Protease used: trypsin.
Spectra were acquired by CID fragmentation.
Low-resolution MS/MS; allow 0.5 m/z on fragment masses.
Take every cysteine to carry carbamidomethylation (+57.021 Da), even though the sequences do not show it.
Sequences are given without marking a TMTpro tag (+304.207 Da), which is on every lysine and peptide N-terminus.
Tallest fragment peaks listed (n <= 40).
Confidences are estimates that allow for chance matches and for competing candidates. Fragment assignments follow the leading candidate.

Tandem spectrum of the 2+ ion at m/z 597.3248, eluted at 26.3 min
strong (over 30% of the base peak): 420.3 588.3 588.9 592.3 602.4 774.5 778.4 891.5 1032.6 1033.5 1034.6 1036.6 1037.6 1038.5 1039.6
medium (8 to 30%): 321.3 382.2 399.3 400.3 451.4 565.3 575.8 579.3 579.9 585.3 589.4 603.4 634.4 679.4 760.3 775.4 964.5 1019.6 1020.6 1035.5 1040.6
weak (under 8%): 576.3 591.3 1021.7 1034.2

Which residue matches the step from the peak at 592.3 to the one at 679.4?
For a gap of 87.1, the match is serine (S), with residue mass 87.0.

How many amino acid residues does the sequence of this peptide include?
It has 8 residues.

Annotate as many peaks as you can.
| m/z | ion |
|---|---|
| 602.4 | y5 |
| 774.5 | y7 |
| 420.3 | b1 |
| 592.3 | b3 |
| 679.4 | b4 |
| 778.4 | b5 |
| 891.5 | b6 |
| 1019.6 | b7 |
| 399.3 | y3-NH3 |
| 585.3 | y5-NH3 |
| 760.3 | b5-H2O |
| 588.3 | precursor-H2O^2+ |
| 603.4 | y5 isotope |
| 775.4 | y7 isotope |
| 1020.6 | b7 isotope |

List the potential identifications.
1. DGDSVLQR (99%)

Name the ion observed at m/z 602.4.
mz=602.4; ion=y5; description=the last 5 residues (SVLQR), charge 1+